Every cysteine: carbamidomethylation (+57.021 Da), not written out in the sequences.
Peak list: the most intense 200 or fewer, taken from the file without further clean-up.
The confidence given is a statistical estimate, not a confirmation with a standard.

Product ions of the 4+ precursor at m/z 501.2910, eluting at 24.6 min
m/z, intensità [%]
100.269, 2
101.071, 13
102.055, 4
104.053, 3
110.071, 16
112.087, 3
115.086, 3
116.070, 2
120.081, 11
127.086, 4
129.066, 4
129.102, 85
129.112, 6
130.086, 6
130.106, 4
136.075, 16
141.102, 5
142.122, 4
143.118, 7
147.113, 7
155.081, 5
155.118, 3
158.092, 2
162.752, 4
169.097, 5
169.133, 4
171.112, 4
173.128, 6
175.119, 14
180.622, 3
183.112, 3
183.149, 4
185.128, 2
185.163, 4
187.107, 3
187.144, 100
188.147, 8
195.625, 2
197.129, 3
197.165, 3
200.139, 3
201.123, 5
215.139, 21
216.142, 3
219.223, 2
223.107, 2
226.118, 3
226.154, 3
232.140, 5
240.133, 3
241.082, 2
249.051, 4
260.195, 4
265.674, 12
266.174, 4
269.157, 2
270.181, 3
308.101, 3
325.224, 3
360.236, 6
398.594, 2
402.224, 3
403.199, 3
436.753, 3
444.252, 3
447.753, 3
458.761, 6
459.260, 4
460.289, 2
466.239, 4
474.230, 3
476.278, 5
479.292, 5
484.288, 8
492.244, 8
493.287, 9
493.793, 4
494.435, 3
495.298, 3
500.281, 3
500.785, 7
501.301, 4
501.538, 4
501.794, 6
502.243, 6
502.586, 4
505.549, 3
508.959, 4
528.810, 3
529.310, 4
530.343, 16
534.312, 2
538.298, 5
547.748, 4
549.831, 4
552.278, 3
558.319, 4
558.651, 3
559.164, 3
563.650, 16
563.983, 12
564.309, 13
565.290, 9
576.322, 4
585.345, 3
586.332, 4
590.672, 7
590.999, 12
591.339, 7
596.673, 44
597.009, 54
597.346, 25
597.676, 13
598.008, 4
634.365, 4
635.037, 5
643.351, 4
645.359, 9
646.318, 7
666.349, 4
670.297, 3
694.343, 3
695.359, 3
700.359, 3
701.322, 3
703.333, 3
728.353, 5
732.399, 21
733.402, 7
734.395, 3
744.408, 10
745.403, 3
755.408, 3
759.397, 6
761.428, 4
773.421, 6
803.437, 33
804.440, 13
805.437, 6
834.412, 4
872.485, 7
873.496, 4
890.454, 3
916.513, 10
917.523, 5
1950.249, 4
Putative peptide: TLVTRTQGTKIASDGLKGR [almost certain, 99%]
PTMs: none; Formula: C84H152N28O28; Calculated mass: 2001.1331 Da; Precursor error: +0.9 ppm; Explained intensity: 46%; Protein match: Small ribosomal subunit protein eS1 (RPS3A, P61247); Position in protein: 47-65; Order not fixed by the main ion series: T4-T6, Q7-K10, S13-D14, G15-L16
Matched peaks:
187.144: a2+
597.009: y17+++ M+1
596.673: y17+++
803.437: y8+
597.346: y17+++ M+2
215.139: b2+
732.399: y7+
563.650: y16+++
530.343: y5+
175.119: y1+
804.440: y8+ M+1
101.071: Imm-Q
597.676: y17+++ M+3
265.674: y5++
563.983: y16+++ M+1
916.513: y9+
188.147: a2+ M+1
733.402: y7+ M+1
458.761: y9++
805.437: y8+ M+2
360.236: y3+
129.112: Imm-R
917.523: y9+ M+1
232.140: y2+
459.260: y9++ M+1
266.174: y5++ M+1
634.365: y18+++
444.252: y13+++
197.129: b2-H2O+
402.224: y8++
112.087: Imm-R-NH3
216.142: b2+ M+1
180.622: y3++
158.092: y1-NH3+

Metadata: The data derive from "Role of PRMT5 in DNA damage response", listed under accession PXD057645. The sample material stems from Homo sapiens. Digestion was done with trypsin. Spectra were recorded on Orbitrap Exploris 240 using HCD fragmentation.